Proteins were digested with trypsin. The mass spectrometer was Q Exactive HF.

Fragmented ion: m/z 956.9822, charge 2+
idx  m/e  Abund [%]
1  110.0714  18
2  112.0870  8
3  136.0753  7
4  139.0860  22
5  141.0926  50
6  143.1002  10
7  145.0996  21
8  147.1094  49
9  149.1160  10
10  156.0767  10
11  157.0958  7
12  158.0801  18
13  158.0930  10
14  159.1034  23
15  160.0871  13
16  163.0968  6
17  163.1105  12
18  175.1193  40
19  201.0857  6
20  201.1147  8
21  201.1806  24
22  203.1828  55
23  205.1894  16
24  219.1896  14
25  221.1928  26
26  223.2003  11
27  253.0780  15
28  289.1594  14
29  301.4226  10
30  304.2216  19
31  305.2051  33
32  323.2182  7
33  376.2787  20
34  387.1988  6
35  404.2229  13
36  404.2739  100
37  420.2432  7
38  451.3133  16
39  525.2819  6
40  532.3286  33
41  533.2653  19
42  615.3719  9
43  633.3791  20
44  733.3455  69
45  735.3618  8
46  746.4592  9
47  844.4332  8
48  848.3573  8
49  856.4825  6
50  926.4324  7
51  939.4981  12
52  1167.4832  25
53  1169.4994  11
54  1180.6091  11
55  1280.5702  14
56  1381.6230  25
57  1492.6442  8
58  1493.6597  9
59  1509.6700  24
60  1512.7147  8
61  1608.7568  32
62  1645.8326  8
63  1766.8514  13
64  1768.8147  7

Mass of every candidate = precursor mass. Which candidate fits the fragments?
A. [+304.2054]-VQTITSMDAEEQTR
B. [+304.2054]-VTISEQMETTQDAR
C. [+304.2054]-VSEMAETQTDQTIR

A fits best. b and y ions matched in the spectrum: 12 for A, 3 for B and 3 for C.

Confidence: 99%
Peaks accounted for:
175.1193  y1
404.2229  y3
533.2653  y4
733.3455  y6
848.3573  y7
1167.4832  y10
1280.5702  y11
1381.6230  y12
1509.6700  y13
404.2739  b1
532.3286  b2
633.3791  b3
746.4592  b4
1180.6091  b8
158.0930  y1-17
387.1988  y3-17
1492.6442  y13-17
615.3719  b3-18
376.2787  a1
112.0870  imm. R-17
1493.6597  y13-17 M+1